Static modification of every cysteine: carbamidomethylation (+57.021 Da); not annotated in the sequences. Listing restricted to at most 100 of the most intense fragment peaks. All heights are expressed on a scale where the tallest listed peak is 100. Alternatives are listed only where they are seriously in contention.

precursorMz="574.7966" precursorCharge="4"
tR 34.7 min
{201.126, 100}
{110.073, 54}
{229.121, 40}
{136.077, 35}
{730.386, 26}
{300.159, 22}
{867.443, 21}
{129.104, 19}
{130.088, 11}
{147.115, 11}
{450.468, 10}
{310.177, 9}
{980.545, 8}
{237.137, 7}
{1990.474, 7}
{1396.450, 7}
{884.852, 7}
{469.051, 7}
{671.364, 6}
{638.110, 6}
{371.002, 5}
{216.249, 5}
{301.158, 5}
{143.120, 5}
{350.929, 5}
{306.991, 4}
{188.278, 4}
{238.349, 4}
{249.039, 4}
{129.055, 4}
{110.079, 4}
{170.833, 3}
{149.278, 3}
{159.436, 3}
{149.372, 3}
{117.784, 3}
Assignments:
mz,ion
147.115,y1+ +K
310.177,y2+ +Y
730.386,y6+
867.443,y7+ +H
229.121,b2+ +DL
300.159,b3+ +A
129.104,y1-H2O+
130.088,y1-NH3+
201.126,a2+
237.137,VH internal
110.073,imm. H
136.077,imm. Y
Peptide call: DLAVHQTGHNSGVIHSGIYYK
How sure: fairly high
PTMs: none
Calculated monoisotopic mass: 2295.1396 Da
Precursor error: +7.7 ppm
Matched intensity: 75%
From protein: L-2-hydroxyglutarate dehydrogenase, mitochondrial (L2HGDH, Q9H9P8)
Position in protein: 84-104
Protein's organism: Homo sapiens
Residues the ladder does not order: D1-L2, V4-I14, S16-Y19

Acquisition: Organism of origin: Homo sapiens. The protease used was trypsin. Fragmentation was done with HCD.